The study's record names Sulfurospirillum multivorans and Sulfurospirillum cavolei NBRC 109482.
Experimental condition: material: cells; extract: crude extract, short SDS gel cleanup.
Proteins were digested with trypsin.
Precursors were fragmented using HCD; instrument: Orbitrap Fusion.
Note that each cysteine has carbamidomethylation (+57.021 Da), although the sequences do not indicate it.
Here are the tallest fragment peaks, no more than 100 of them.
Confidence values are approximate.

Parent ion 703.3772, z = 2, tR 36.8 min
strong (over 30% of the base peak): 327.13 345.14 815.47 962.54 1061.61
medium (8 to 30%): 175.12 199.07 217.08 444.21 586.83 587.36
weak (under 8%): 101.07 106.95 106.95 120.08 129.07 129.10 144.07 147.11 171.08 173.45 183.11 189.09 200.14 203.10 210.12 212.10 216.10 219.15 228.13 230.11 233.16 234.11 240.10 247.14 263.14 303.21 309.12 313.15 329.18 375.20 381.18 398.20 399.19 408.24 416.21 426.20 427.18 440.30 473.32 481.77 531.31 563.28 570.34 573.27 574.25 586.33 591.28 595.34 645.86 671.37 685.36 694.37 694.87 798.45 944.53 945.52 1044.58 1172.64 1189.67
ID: DTQVFIDNGIKR - 0.99
Calculated monoisotopic mass: 1404.7361 Da
Matched intensity: 91%
Cleavages seen: 9 of 11
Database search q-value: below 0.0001
Source protein: Glyceraldehyde-3-phosphate dehydrogenase (gapA, A0AA86AL51)
Species: Sulfurospirillum multivorans
Precursor neutral mass: 1404.740 Da
Stretches of unproven order: I6-D7, G9-I10
Peak assignments: y8 962.54; y7 815.47; b3 345.14; y9 1061.61; b3-H2O 327.13; y5 587.36; b4 444.21; b2-H2O 199.07; y1 175.12; b2 217.08; y10-NH3^2+ 586.83; a2 189.09; y10-H2O^2+ 586.33; b5 591.28; y8^2+ 481.77; QV-CO internal 200.14; y9^2+ 531.31; y8-NH3 945.52; immonium Q 101.07; y10^2+ 595.34; y10 1189.67; y4 473.32; a4 416.21; TQ internal 230.11; QV internal 228.13; y2 303.21; y11^2+ 645.86; y6-NH3 685.36; y10-NH3 1172.64; precursor-NH3^2+ 694.87; precursor-H2O^2+ 694.37; b4-H2O 426.20; immonium F 120.08; y7-NH3 798.45; y5-NH3 570.34; y9-NH3 1044.58; TQ-H2O internal 212.10; TQV internal 329.18; VF internal 247.14; b5-NH3 574.25; y7^2+ 408.24; y8-H2O 944.53; QVF internal 375.20; b5-H2O 573.27; VF-CO internal 219.15; b4-NH3 427.18; a5 563.28